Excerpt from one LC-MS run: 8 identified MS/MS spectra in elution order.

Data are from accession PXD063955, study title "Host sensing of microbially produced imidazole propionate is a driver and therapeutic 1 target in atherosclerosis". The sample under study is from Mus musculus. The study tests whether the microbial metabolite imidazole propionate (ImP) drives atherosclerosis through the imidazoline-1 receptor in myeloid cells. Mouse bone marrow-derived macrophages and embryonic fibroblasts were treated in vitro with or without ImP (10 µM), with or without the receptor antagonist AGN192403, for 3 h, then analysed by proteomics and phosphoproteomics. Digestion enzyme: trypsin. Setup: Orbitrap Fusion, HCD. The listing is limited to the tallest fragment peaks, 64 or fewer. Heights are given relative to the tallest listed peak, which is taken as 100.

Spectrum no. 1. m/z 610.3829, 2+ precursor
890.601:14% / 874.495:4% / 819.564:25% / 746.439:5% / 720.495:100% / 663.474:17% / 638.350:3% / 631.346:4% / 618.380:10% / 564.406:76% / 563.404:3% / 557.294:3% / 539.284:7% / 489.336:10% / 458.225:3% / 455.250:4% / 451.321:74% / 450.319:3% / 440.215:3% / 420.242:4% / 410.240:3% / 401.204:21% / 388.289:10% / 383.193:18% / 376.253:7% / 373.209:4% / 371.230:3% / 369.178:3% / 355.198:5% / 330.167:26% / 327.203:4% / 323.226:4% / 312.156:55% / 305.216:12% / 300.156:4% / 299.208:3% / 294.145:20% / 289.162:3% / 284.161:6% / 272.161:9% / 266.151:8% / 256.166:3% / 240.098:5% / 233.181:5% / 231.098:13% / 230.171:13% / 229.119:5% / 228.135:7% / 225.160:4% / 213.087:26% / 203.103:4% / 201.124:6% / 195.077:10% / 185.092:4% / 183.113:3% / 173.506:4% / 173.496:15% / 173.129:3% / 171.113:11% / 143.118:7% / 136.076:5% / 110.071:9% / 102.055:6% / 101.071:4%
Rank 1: (ac)-SLLGSGVLK(tmtpro)
Certainty: 95%
Share of listed intensity explained: 39%; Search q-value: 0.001; Taxon: Mus musculus; Precursor neutral mass: 1218.751 Da; Residues whose order the peaks leave open: S1-S5
Peak identities:
720.495	y4
564.406	y2
451.321	y1
663.474	y3
305.216	cleaved tag
539.284	b6-18
102.055	a1
371.230	int LLGS
638.350	b7-18
557.294	b6

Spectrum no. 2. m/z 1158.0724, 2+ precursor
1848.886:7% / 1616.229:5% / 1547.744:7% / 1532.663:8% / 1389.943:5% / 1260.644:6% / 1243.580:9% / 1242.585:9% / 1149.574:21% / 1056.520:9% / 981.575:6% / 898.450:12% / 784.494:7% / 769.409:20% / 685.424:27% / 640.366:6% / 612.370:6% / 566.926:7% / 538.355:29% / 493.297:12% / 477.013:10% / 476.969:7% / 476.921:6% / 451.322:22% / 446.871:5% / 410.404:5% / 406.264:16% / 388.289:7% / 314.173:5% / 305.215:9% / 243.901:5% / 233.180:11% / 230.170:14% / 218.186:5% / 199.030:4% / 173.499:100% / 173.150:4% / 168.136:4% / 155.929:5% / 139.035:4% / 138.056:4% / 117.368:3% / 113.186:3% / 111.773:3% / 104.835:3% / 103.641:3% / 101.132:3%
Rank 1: (tmtpro)-TSFEEGTGEC(cam)EVFSK(tmtpro)
Certainty: 99%
Share of listed intensity explained: 44%; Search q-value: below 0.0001; Taxon: Mus musculus; Precursor neutral mass: 2314.130 Da; Residues whose order the peaks leave open: G6-T7, G8-E9, C10-E11
Peak identities:
538.355	y2
685.424	y3
451.322	y1
1149.574	parent-17^2
769.409	b4
406.264	b1
898.450	b5
493.297	b2
305.215	cleaved tag
1243.580	b9 M+1
1056.520	b7
1242.585	b9
784.494	y4
640.366	b3
612.370	a3

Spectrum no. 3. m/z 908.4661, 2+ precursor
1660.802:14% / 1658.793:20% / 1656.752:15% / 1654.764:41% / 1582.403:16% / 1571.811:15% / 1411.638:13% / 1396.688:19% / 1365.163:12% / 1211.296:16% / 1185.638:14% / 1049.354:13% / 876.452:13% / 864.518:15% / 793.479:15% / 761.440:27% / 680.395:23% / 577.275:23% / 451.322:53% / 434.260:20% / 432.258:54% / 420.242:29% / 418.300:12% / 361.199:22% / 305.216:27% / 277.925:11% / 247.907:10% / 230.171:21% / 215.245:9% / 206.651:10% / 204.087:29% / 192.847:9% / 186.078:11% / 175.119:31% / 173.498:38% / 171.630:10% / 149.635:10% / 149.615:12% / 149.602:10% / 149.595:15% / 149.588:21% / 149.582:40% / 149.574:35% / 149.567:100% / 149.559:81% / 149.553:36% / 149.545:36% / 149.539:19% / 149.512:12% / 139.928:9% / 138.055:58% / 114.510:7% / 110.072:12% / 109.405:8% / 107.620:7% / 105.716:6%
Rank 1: (tmtpro)-DIFLASASC(cam)DGTVR
Certainty: 90%
Share of listed intensity explained: 17%; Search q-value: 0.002; Taxon: Mus musculus; Precursor neutral mass: 1814.918 Da; Residues whose order the peaks leave open: I2-F3, S6-D10, G11-V13
Peak identities:
432.258	y4
175.119	y1
420.242	b1
305.216	cleaved tag
680.395	b3
1396.688	y13
793.479	b4
864.518	b5

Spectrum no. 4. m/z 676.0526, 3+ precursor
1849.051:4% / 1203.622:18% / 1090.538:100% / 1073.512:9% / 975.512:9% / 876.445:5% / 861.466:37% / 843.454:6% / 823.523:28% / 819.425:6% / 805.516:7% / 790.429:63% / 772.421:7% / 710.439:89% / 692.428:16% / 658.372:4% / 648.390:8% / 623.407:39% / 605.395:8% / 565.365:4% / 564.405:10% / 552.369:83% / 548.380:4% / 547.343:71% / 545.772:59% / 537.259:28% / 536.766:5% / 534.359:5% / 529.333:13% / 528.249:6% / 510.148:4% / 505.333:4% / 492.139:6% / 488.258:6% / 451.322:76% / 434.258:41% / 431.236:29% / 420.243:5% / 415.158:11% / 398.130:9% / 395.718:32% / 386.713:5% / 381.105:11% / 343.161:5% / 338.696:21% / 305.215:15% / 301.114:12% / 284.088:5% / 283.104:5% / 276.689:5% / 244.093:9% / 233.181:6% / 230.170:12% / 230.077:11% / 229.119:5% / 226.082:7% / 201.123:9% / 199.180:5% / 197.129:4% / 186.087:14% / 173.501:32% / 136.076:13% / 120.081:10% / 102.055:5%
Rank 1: (tmtpro)-ELENANDLLSATK(tmtpro)
Certainty: 99%
Share of listed intensity explained: 70%; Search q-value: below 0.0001; Taxon: Mus musculus; Precursor neutral mass: 2025.136 Da; Residues whose order the peaks leave open: E3-N4
Peak identities:
1090.538	b7
710.439	y4
552.369	y2
451.322	y1
547.343	b2
790.429	b4
434.258	b1
623.407	y3
861.466	b5
823.523	y5
1203.622	b8
692.428	y4-18
305.215	cleaved tag
186.087	int NA
529.333	b2-18
301.114	int AND
415.158	int NAND
230.077	int ND
201.123	int LS
1073.512	b7-17
244.093	int EN
975.512	b6
648.390	a3
605.395	y3-18
805.516	y5-18
772.421	b4-18
226.082	int EN-18
843.454	b5-18
102.055	imm(E)
343.161	int NDL
229.119	int DL
534.359	y2-18
276.689	y2^2
658.372	b3-18

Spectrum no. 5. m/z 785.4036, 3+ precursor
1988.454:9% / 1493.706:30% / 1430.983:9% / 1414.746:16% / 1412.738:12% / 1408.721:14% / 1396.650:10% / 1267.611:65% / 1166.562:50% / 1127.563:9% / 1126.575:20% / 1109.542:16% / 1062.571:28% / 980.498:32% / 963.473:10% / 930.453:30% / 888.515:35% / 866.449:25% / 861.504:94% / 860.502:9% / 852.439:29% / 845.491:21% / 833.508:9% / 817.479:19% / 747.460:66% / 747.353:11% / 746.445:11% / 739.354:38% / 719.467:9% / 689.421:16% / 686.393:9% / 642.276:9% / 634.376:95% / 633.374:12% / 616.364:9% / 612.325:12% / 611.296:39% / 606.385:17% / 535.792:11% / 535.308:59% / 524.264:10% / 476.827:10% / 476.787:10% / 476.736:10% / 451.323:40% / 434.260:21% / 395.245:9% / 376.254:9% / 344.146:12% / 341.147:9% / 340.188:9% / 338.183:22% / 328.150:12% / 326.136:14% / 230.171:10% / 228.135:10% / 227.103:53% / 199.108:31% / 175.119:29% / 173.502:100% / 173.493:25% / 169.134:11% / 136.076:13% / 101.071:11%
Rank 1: (tmtpro)-ETVINPETGEQIQSWYR
Certainty: 99%
Share of listed intensity explained: 61%; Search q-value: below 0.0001; Taxon: Mus musculus; Precursor neutral mass: 2353.189 Da; Residues whose order the peaks leave open: none
Peak identities:
634.376	b3
861.504	b5
747.460	b4
1267.611	y10
535.308	b2
227.103	int PE
1166.562	y9
611.296	y4
739.354	y5
980.498	y7
199.108	int PE-28
1493.706	y12
852.439	y6
175.119	y1
338.183	y2
434.260	b1
606.385	a3
1109.542	y8
136.076	imm(Y)
328.150	int PET
101.071	imm(Q)
747.353	y12^2
963.473	y7-17
524.264	y3
228.135	int IN
1396.650	y11
719.467	a4
616.364	b3-18
833.508	a5
341.147	int NPE
642.276	int PETGEQ

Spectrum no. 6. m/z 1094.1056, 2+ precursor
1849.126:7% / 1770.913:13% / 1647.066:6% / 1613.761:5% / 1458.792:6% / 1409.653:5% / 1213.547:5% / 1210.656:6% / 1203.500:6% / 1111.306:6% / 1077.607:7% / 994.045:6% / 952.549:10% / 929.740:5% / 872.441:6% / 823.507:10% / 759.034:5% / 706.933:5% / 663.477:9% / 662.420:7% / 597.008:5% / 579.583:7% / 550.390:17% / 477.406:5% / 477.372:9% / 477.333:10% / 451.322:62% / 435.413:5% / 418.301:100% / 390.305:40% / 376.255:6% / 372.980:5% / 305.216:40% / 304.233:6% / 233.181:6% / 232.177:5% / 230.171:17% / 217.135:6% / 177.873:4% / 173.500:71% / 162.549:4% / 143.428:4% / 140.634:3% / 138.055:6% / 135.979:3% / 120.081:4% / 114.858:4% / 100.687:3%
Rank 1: (tmtpro)-LPFTNTEQEC(cam)LVK(tmtpro)
Certainty: 99%
Share of listed intensity explained: 50%; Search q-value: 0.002; Taxon: Mus musculus; Precursor neutral mass: 2186.197 Da; Residues whose order the peaks leave open: P2-F3, T4-Q8
Peak identities:
418.301	b1
451.322	y1
390.305	a1
305.216	cleaved tag
550.390	y2
823.507	y4
952.549	y5
663.477	y3
662.420	b3
120.081	imm(F)

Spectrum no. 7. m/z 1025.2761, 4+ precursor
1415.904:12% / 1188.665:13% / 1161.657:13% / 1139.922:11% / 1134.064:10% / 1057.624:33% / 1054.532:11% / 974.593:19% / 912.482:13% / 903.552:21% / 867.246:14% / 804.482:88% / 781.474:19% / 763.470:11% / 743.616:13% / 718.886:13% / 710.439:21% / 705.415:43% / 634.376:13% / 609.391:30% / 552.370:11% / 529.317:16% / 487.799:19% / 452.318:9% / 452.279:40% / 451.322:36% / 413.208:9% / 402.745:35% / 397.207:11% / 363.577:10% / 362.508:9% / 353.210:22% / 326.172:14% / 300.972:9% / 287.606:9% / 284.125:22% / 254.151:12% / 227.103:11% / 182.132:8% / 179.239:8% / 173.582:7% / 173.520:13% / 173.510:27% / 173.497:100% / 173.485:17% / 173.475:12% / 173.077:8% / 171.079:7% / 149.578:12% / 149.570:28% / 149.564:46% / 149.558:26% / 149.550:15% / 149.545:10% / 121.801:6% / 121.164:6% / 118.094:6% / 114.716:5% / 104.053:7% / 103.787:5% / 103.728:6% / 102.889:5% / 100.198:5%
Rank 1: (tmtpro)-VTEAVVATMPEGLTPDLVQEAC(cam)ESELNEATGTK(tmtpro)
Certainty: 90%
Share of listed intensity explained: 37%; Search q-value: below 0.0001; Taxon: Mus musculus; Precursor neutral mass: 4097.075 Da; Residues whose order the peaks leave open: V1-E3, T8-E28
Peak identities:
804.482	b5
705.415	b4
451.322	y1
1057.624	b8-18
609.391	y3
284.125	int PEG
903.552	b6
710.439	y4
974.593	b7
781.474	y5
326.172	int PDL
1188.665	b9-18
634.376	b3
397.207	int PEGL
763.470	y5-18
552.370	y2
104.053	imm(M)

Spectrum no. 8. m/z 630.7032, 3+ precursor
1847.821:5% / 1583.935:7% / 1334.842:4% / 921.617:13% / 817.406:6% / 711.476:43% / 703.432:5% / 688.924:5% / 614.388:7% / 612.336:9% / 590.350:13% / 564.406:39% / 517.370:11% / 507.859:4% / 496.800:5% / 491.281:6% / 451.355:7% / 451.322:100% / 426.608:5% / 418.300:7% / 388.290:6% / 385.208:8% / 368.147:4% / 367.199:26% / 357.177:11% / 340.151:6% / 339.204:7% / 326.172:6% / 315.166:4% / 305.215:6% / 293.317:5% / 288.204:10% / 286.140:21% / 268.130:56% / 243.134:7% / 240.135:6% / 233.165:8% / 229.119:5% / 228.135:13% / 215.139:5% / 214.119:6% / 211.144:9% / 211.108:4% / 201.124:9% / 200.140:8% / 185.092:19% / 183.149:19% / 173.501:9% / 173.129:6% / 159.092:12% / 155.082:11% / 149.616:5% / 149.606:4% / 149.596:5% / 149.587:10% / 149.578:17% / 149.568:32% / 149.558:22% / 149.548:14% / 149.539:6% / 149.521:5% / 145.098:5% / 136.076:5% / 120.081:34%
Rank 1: (ac)-AATVNLELDPIFLK(tmtpro)
Certainty: 99%
Share of listed intensity explained: 60%; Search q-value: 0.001; Taxon: Mus musculus; Precursor neutral mass: 1889.088 Da; Residues whose order the peaks leave open: A1-A2, N5-L6, E7-D9, P10-I11
Peak identities:
451.322	y1
268.130	b3-18
711.476	y3
564.406	y2
120.081	imm(F)
367.199	b4-18
286.140	b3
185.092	b2
183.149	int PI-28
228.135	int NL
921.617	y5
357.177	int NLE
612.336	b6
201.124	int TV
211.144	int PI
200.140	int NL-28
385.208	b4
243.134	int LE
214.119	int VN
173.129	int TV-28
305.215	cleaved tag
326.172	int LDP
229.119	int LD
215.139	int LE-28
315.166	int TVN